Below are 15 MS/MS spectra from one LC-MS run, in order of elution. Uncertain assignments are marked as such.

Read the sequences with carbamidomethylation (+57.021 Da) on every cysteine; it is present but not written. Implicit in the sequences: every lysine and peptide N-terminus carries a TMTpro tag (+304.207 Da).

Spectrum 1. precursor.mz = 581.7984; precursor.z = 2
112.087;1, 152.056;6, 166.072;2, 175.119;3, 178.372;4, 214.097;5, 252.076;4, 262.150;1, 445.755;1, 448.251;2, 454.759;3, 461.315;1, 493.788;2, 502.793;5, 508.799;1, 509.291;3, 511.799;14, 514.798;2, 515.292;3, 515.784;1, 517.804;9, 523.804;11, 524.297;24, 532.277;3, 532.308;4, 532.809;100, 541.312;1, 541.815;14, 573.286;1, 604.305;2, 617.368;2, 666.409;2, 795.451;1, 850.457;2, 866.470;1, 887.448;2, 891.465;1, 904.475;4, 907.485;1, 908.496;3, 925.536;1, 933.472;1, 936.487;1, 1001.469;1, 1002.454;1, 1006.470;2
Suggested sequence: RS[Phospho]SVSSR
Match probability: 50%
Alternatives: RSS[Phospho]VSSR (45%)
The peaks do not settle the modification site.
Labelled peaks, assuming the first: 532.809: parent-H3PO4++; 175.119: y1; 617.368: b3-H3PO4; 448.251: y4; 604.305: y6-H3PO4; 461.315: b1; 573.286: parent-NH3++; 262.150: y2; 112.087: imm R-NH3; 445.755: b6-H3PO4++

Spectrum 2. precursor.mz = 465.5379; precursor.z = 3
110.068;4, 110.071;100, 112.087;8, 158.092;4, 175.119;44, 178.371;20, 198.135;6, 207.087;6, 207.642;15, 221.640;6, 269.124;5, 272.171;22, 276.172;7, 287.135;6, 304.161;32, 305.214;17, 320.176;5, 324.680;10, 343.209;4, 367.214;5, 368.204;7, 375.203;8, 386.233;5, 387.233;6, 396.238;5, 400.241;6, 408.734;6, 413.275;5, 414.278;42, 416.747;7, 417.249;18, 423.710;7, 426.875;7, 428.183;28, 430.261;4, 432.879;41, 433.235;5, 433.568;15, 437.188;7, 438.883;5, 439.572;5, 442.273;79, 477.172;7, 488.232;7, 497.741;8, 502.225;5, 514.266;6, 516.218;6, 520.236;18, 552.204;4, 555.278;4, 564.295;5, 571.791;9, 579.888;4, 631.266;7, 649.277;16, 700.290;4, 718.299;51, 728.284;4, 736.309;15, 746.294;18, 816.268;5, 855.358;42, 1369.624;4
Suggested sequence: HHS[Phospho]ESEER
Match probability: 99%
Labelled peaks: 110.071: imm H; 442.273: b1; 718.299: y6-H3PO4; 175.119: y1; 414.278: a1; 855.358: y7-H3PO4; 432.879: parent-H3PO4+++; 304.161: y2; 428.183: y7-H3PO4++; 520.236: y4; 305.214: cleaved tag; 649.277: y5; 324.680: b3-H3PO4++; 112.087: imm R-NH3; 477.172: y7++; 631.266: y5-H2O; 287.135: y2-NH3; 221.640: b1++; 816.268: y6; 502.225: y4-H2O; 158.092: y1-NH3

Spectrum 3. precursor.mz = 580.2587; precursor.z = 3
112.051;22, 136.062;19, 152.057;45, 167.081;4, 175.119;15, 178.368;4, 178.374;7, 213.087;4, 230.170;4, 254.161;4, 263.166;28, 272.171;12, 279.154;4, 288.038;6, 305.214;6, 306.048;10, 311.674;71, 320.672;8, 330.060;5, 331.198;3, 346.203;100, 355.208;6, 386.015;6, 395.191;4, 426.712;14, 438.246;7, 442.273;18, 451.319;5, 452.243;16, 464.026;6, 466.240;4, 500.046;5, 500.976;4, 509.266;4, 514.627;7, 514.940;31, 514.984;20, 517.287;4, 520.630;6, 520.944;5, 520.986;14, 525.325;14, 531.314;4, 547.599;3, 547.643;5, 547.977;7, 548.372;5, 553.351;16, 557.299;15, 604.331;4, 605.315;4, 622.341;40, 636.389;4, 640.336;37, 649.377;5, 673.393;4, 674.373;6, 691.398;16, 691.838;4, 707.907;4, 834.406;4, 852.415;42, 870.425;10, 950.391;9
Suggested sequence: HDT[Phospho]PDPS[Phospho]PPRR
Match probability: 98%
Labelled peaks: 346.203: y6-H3PO4++; 852.415: b5-H3PO4; 640.336: b3-H3PO4; 263.166: y4++; 442.273: b1; 452.243: y8-H3PO4++; 691.398: y6-H3PO4; 175.119: y1; 557.299: b2; 426.712: b5-H3PO4++; 525.325: y4; 950.391: b5; 320.672: b3-H3PO4++; 305.214: cleaved tag; 213.087: int. PD; 254.161: int. PR; 395.191: y6++; 279.154: b2++; 547.599: parent-H3PO4+++

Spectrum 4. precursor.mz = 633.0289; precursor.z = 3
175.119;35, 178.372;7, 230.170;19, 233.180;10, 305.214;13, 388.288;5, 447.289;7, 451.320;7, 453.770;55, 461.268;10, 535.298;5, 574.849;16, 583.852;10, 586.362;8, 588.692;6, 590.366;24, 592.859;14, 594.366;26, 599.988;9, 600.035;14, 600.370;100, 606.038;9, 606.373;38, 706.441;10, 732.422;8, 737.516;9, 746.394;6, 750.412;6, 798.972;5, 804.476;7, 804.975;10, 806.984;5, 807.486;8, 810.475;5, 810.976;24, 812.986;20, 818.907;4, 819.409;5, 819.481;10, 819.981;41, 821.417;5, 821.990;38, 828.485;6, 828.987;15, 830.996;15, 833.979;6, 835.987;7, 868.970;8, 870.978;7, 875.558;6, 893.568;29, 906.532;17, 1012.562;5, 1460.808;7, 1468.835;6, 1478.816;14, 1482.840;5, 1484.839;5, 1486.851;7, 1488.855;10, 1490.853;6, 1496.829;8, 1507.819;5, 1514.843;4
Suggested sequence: KSS[Phospho]PSKDR
Match probability: 90%
Alternatives: KS[Phospho]SPSKDR (5%)
The peaks do not settle the modification site.
Labelled peaks, assuming the first: 600.370: parent-H3PO4+++; 453.770: y5++; 175.119: y1; 893.568: b3-H3PO4; 906.532: y5; 305.214: cleaved tag; 804.975: b6++ isotope; 737.516: b1; 732.422: int. PSKD; 804.476: b6++; 447.289: b3-H3PO4++

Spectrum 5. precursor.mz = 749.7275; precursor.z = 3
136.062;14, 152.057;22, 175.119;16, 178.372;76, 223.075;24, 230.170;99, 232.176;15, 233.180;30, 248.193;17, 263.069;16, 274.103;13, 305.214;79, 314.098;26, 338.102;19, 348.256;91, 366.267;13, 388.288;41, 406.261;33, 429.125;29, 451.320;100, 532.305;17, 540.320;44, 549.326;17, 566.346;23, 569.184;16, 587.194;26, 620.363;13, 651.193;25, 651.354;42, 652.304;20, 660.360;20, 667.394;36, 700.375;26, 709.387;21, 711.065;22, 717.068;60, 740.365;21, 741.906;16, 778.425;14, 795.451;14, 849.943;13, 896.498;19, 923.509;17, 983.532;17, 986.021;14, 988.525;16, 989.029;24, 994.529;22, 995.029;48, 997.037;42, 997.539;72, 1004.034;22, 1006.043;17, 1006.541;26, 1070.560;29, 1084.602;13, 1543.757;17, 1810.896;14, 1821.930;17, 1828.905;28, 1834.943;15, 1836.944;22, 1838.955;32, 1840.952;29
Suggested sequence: TGS[Phospho]KDSSTQTDK
Match probability: 95%
Labelled peaks: 451.320: y1; 305.214: cleaved tag; 717.068: parent-H3PO4+++; 540.320: b5-H3PO4++; 667.394: y3; 406.261: b1; 1070.560: y7; 566.346: y2; 896.498: y5; 532.305: b3-H3PO4; 983.532: y6; 741.906: b9-H3PO4++; 778.425: y4-NH3; 795.451: y4; 849.943: b11-H3PO4++

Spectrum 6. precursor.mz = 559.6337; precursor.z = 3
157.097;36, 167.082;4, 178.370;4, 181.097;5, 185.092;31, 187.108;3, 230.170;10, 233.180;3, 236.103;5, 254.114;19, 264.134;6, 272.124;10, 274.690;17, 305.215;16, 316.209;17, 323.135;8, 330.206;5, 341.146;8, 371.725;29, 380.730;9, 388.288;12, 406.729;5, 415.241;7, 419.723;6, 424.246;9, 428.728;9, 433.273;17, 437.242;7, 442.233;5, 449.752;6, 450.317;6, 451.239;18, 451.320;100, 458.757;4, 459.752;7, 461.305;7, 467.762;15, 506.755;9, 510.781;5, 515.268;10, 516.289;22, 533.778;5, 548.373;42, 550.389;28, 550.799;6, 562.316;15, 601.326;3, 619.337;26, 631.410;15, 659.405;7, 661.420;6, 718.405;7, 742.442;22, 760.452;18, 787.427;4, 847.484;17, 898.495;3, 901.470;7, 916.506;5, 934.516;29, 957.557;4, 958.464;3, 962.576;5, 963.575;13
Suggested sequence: QEGVS[Phospho]NQVK
Match probability: 99%
Labelled peaks: 451.320: y1; 550.389: y2; 619.337: b3; 433.273: b1; 305.215: cleaved tag; 562.316: b2; 901.470: b6-H3PO4; 718.405: b4; 661.420: y3-NH3; 787.427: b5-H3PO4; 601.326: b3-H2O

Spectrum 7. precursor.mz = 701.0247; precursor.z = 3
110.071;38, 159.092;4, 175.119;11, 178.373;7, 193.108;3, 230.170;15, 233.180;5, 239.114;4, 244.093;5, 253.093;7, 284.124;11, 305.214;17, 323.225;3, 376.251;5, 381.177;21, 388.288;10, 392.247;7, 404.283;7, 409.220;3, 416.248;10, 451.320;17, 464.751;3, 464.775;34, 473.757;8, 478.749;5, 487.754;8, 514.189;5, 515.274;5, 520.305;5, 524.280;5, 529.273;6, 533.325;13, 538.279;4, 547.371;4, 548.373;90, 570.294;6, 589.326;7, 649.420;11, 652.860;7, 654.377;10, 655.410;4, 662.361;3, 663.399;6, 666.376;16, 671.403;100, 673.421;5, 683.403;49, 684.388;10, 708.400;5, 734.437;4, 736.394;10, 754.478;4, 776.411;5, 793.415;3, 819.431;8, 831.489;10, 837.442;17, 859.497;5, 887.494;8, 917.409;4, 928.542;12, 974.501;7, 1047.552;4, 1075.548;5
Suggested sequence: SQS[Phospho]FTHTPPADPK
Match probability: 95%
Labelled peaks: 548.373: y2; 110.071: imm H; 464.775: y6++; 381.177: int. PPAD; 837.442: b5-H3PO4; 451.320: y1; 305.214: cleaved tag; 928.542: y6; 284.124: int. PAD; 736.394: b4-H3PO4; 831.489: y5; 416.248: y5++; 487.754: b6-H3PO4++; 589.326: b3-H3PO4; 974.501: b6-H3PO4; 392.247: b1; 663.399: y3; 520.305: b2; 1075.548: b7-H3PO4; 538.279: b7-H3PO4++; 734.437: y4; 917.409: b5-H2O

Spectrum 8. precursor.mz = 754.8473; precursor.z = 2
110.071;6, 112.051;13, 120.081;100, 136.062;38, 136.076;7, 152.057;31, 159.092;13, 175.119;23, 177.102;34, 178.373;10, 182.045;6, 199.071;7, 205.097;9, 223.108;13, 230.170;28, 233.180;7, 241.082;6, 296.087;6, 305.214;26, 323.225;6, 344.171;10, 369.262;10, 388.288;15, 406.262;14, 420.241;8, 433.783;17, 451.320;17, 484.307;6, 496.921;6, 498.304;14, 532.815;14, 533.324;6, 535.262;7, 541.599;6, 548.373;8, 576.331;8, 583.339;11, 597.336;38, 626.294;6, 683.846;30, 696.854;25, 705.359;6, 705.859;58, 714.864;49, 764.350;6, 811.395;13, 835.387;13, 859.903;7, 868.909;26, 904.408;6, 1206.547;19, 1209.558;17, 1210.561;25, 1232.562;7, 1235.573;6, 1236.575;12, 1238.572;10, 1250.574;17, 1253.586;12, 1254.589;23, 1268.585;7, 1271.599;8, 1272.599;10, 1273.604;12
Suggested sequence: TTS[Phospho]AGTGGMWR
Match probability: 85%
Alternatives: TT[Phospho]SAGTGGMWR (5%)
The peaks do not settle the modification site.
Labelled peaks, assuming the first: 705.859: parent-H3PO4++; 305.214: cleaved tag; 175.119: y1; 406.262: b1; 159.092: imm W; 835.387: y8; 344.171: y2-NH3; 576.331: b3-H3PO4; 764.350: y7; 904.408: y9-H3PO4

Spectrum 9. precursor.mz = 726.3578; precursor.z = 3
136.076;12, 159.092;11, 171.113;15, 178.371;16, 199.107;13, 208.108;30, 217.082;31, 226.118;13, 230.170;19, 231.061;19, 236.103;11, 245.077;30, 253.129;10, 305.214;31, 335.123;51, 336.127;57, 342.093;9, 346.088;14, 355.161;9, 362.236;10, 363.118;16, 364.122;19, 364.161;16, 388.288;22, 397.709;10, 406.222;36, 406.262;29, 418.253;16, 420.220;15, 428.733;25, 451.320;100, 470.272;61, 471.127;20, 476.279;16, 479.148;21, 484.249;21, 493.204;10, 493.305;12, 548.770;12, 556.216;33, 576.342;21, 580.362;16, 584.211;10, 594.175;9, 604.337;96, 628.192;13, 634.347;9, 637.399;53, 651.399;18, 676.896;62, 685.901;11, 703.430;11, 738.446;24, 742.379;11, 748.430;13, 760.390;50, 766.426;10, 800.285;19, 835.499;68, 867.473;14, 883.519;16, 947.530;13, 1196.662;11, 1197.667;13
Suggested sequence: GGGQS[Phospho]SPQEEPTWK selected as M+1
Match probability: 90%
Labelled peaks: 451.320: y1; 604.337: b4; 835.499: y4; 637.399: y2; 760.390: b6-H3PO4; 305.214: cleaved tag; 738.446: y3; 576.342: a4; 476.279: b3; 418.253: y4++; 159.092: imm W; 362.236: b1; 355.161: int. PQE

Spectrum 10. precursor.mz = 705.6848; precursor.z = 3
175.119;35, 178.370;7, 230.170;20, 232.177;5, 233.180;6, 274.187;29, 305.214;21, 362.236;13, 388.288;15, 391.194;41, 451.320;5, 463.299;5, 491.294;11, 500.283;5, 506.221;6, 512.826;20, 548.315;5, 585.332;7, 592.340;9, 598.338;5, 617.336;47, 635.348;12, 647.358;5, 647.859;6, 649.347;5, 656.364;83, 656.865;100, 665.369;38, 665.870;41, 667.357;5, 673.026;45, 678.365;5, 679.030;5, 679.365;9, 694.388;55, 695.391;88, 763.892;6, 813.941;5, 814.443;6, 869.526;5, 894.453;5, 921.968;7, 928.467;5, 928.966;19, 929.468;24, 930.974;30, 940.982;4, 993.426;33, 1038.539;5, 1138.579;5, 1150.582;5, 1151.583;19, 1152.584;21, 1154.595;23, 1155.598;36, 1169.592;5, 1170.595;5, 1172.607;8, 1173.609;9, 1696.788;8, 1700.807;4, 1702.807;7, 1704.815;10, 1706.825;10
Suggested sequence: WTKPSSFS[Phospho]DSER
Match probability: 55%
Alternatives: WTKPSS[Phospho]FSDSER (30%); WTKPS[Phospho]SFSDSER (15%)
The peaks do not settle the modification site.
Labelled peaks, assuming the first: 673.026: parent-H3PO4+++; 391.194: y3; 175.119: y1; 993.426: y9-H3PO4; 305.214: cleaved tag; 512.826: b3++; 491.294: b1; 592.340: b2; 814.443: b9-H3PO4++ isotope; 506.221: y4; 763.892: y11-H3PO4++; 813.941: b9-H3PO4++; 463.299: a1

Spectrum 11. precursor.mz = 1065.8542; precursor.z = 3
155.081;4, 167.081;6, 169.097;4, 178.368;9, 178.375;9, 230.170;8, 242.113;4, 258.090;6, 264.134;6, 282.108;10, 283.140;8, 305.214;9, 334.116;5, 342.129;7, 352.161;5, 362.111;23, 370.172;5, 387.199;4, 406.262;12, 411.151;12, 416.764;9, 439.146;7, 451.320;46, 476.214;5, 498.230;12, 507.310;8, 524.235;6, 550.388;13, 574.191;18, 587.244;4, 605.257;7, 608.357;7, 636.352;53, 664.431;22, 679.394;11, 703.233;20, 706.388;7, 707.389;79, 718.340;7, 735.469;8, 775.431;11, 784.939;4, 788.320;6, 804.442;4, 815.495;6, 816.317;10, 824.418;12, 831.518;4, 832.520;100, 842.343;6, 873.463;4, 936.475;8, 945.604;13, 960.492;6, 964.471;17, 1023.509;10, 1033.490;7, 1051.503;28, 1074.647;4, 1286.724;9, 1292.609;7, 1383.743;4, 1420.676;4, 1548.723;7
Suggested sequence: TTEAPCSPGSQQPPS[Phospho]PDELPANVK
Match probability: 99%
Labelled peaks: 832.520: y5; 707.389: b4; 636.352: b3; 451.320: y1; 1051.503: b7; 362.111: int. PPS[Phospho]; 664.431: y3; 703.233: int. PPS[Phospho]PDE; 574.191: int. PPS[Phospho]PD; 964.471: b6; 550.388: y2; 945.604: y6; 406.262: b1; 824.418: y12++; 498.230: int. PGSQQ; 679.394: a4; 775.431: y12-H3PO4++; 1023.509: a7; 416.764: y5++; 305.214: cleaved tag; 1286.724: y9; 507.310: b2; 936.475: a6; 735.469: y4; 283.140: int. PAN; 342.129: int. PDE; 608.357: a3; 1292.609: b10; 1548.723: b12; 1033.490: b7-H2O; 815.495: y5-NH3; 258.090: int. PC; 370.172: int. PGSQ; 1074.647: y7; 804.442: b5; 242.113: int. SPG; 1420.676: b11; 169.097: int. AP; 155.081: int. PG

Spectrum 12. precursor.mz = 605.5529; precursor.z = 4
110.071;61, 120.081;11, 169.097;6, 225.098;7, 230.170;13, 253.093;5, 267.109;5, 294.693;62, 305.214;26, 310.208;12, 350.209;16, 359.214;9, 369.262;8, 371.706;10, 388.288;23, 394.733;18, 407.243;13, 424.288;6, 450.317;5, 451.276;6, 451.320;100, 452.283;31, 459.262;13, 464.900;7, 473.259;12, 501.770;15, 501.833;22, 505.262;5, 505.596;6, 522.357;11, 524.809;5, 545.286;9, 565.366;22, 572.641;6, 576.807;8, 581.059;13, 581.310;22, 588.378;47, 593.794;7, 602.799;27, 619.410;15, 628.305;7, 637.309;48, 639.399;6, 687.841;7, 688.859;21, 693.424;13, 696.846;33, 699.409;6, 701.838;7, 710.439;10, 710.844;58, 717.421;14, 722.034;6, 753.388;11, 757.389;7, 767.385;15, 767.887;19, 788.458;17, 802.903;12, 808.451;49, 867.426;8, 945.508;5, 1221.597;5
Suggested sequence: FLQDHGSDS[Phospho]FLAEHK
Match probability: 95%
Labelled peaks: 451.320: y1; 294.693: y2++; 110.071: imm H; 710.844: b10-H3PO4++; 808.451: b4; 637.309: b9-H3PO4++; 588.378: y2; 452.283: b1; 602.799: b8++; 305.214: cleaved tag; 565.366: b2; 581.310: parent-H3PO4++++ isotope; 688.859: y10-H3PO4++; 767.887: b11-H3PO4++ isotope; 394.733: y4++; 788.458: y4; 350.209: y6+++; 767.385: b11-H3PO4++; 501.770: b6++; 717.421: y3; 581.059: parent-H3PO4++++; 693.424: b3; 473.259: b5++; 802.903: b12-H3PO4++; 120.081: imm F; 359.214: y3++; 545.286: b7++; 867.426: b13-H3PO4++; 593.794: b8-H2O++; 225.098: int. DH-CO; 757.389: y11-H3PO4++; 424.288: a1; 699.409: y3-H2O; 451.276: y5++; 267.109: int. EH; 945.508: b5; 524.809: y6++; 253.093: int. DH

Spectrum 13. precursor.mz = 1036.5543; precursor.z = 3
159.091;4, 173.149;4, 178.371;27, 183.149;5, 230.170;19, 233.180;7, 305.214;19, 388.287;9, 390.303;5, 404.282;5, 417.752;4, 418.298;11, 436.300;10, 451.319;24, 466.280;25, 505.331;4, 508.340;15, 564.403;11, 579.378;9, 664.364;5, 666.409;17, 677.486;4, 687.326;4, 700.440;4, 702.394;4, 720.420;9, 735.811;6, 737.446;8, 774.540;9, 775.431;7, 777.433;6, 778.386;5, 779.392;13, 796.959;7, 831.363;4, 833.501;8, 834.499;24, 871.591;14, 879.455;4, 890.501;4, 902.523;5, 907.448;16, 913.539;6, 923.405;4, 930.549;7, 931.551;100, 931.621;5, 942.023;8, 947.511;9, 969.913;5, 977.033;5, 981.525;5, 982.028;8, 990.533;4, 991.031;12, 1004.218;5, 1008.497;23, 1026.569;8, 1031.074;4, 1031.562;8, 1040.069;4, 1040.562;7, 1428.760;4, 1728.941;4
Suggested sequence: LSSQLS[Phospho]EEKWNSVPPASAGK
Match probability: 95%
Labelled peaks: 931.551: y7; 466.280: y7++; 451.319: y1; 834.499: y6; 305.214: cleaved tag; 666.409: y4; 508.340: y2; 418.298: b1; 579.378: y3; 720.420: b4; 737.446: y5; 1031.562: b7-H3PO4; 833.501: b5; 796.959: b9-H3PO4++; 1040.562: b13-H3PO4++ isotope; 913.539: y7-H2O; 902.523: b6-H3PO4; 390.303: a1; 505.331: b2; 417.752: y6++; 1040.069: b13-H3PO4++; 159.091: imm W; 990.533: b12-H3PO4++

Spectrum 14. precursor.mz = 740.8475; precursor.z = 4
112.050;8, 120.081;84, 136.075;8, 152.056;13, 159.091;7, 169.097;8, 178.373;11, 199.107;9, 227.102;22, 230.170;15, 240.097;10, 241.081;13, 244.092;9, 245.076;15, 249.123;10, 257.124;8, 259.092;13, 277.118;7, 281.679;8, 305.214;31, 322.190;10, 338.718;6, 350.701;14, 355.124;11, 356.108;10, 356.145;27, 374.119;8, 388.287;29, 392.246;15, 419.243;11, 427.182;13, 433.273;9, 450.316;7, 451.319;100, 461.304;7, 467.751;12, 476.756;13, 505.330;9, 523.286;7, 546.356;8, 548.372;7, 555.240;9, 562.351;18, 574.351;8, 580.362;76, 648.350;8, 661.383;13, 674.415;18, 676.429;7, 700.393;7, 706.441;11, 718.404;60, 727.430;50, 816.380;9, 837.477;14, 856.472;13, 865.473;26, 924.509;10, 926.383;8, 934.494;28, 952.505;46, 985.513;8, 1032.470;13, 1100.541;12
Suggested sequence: SLS[Phospho]SGFSPEEAQQQDEEFEK
Match probability: 75%
Alternatives: SLSS[Phospho]GFSPEEAQQQDEEFEK (25%)
The peaks do not settle the modification site.
Labelled peaks, assuming the first: 451.319: y1; 120.081: imm F; 580.362: y2; 718.404: b5-H3PO4; 727.430: y3; 952.505: b7-H3PO4; 305.214: cleaved tag; 356.145: int. PEE; 865.473: b6-H3PO4; 227.102: int. PE; 562.351: y2-H2O; 392.246: b1; 245.076: int. DE; 661.383: b4-H3PO4; 241.081: int. EE-H2O; 1032.470: b7-H2O; 427.182: int. PEEA; 259.092: int. EE; 856.472: y4; 1100.541: y6; 356.108: int. DEE-H2O; 249.123: int. EF-CO; 816.380: b5; 505.330: b2; 244.092: int. QD; 555.240: int. PEEAQ; 199.107: int. PE-CO; 574.351: b3-H3PO4; 374.119: int. DEE; 257.124: int. QQ; 281.679: y2-H2O++; 985.513: y5; 277.118: int. EF

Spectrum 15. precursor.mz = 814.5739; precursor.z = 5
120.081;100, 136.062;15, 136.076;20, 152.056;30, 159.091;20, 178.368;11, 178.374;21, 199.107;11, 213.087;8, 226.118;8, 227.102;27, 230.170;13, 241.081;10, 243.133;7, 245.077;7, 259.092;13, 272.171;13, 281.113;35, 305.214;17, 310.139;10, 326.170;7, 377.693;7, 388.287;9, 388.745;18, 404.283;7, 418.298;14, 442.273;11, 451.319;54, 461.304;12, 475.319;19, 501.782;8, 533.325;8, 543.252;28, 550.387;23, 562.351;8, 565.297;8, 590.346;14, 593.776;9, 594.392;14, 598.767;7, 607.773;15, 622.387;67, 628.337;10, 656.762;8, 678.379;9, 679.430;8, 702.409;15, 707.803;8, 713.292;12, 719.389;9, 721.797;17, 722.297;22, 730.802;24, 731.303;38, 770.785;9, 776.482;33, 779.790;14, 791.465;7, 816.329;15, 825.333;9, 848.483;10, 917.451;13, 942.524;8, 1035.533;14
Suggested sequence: IGFPET[Phospho]AEEELEEIAS[Phospho]ENSDSIYSSTPEVK
Match probability: 10%
Alternatives: IGFPET[Phospho]AEEELEEIASENSDSIYSST[Phospho]PEVK (10%); IGFPET[Phospho]AEEELEEIASENSDSIYS[Phospho]STPEVK (10%); IGFPET[Phospho]AEEELEEIASENSDSIYSS[Phospho]TPEVK (10%)
The peaks do not settle the modification site.
Labelled peaks, assuming the first: 120.081: imm F; 622.387: b3; 451.319: y1; 776.482: y4; 550.387: y2; 136.076: imm Y; 475.319: b2; 388.745: y4++; 305.214: cleaved tag; 594.392: a3; 418.298: b1; 848.483: b5; 679.430: y3; 326.170: int. PEV

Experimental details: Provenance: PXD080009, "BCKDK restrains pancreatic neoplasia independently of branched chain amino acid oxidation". The sample comes from Mus musculus. Conditions of this sample: material: pancreas tissue; extract: phosphopeptide enrichment (Fe-NTA). The protease used was trypsin. Tandem mass spectra were obtained on Orbitrap Fusion Lumos by means of HCD fragmentation.